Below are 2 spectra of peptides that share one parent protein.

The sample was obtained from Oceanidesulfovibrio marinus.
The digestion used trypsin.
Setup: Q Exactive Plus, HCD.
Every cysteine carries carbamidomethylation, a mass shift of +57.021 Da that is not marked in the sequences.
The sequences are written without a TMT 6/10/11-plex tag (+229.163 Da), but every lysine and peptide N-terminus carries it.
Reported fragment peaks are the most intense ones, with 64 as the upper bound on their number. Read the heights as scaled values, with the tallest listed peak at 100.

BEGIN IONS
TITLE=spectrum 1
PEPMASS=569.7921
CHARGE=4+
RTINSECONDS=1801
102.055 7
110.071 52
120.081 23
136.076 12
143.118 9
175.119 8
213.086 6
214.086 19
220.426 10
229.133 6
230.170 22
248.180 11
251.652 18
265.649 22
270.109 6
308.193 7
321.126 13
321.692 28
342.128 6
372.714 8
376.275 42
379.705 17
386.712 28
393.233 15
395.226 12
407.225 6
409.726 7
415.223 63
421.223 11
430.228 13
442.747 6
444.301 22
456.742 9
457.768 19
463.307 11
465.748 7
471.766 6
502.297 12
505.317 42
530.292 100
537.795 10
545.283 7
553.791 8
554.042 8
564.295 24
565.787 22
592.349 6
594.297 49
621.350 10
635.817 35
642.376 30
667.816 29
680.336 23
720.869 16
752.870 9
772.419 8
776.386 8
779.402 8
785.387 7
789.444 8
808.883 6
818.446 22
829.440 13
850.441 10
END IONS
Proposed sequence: YHIEGIM(+15.99)GPDEFHEK
Posterior probability: 0.99
Also possible: none
Annotated peaks: 102.06 -> imm E | 110.07 -> imm H | 120.08 -> imm F | 136.08 -> imm Y | 213.09 -> internal PD | 230.17 -> whole tag | 265.65 -> b2++ | 270.11 -> internal GPD | 321.69 -> y3++ | 342.13 -> internal PDE | 376.28 -> y1+ | 386.71 -> b4++ | 393.23 -> b1+ | 395.23 -> y4++ | 415.22 -> b5++ | 471.77 -> b6++ | 502.30 -> a2+ | 505.32 -> y2+ | 530.29 -> b2+ | 545.28 -> b7++ | 553.79 -> p-CH4SO++++ | 554.04 -> p-CH4SO++++ M+1 | 565.79 -> y7++ | 594.30 -> y8++ | 635.82 -> y9-CH4SO++ | 642.38 -> y3+ | 667.82 -> y9++ | 720.87 -> y11-CH4SO++ | 752.87 -> y11++ | 772.42 -> b4+ | 789.44 -> y4+ | 808.88 -> b12-H2O++ | 829.44 -> b5+

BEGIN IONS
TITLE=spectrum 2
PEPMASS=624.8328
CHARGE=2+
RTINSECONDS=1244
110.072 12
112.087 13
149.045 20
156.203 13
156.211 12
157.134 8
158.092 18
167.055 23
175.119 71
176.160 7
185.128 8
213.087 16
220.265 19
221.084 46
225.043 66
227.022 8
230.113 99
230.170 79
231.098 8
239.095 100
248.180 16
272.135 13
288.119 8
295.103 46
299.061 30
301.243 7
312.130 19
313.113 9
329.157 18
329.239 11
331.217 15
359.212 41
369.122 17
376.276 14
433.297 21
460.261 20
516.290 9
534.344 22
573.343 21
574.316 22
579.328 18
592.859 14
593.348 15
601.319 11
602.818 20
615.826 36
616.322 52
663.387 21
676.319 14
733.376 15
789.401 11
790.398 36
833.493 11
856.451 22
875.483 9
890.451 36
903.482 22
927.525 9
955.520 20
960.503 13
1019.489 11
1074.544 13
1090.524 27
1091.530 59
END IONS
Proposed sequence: ETICGLGNR
Posterior probability: 0.99
Also possible: none
Annotated peaks: 112.09 -> imm R-NH3 | 158.09 -> y1-NH3+ | 175.12 -> y1+ | 230.17 -> whole tag | 272.14 -> y2-NH3+ | 329.16 -> y3-NH3+ | 331.22 -> a1+ | 359.21 -> b1+ | 460.26 -> b2+ | 516.29 -> y5+ | 573.34 -> b3+ | 615.83 -> p-H2O++ | 616.32 -> p-NH3++ | 676.32 -> y6+ | 733.38 -> b4+ | 789.40 -> y7+ | 790.40 -> b5+ | 875.48 -> a6+ | 890.45 -> y8+ | 903.48 -> b6+ | 960.50 -> b7+ | 1074.54 -> b8+

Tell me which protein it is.
Beta-phosphoglucomutase (DQK91_13155, A0A6P1ZF19).

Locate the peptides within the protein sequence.
ETICGLGNR (92-100), YHIEGIMGPDEFHEK (742-756).

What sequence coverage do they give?
The peptides include 24 of the 1059 residues of the protein (2%).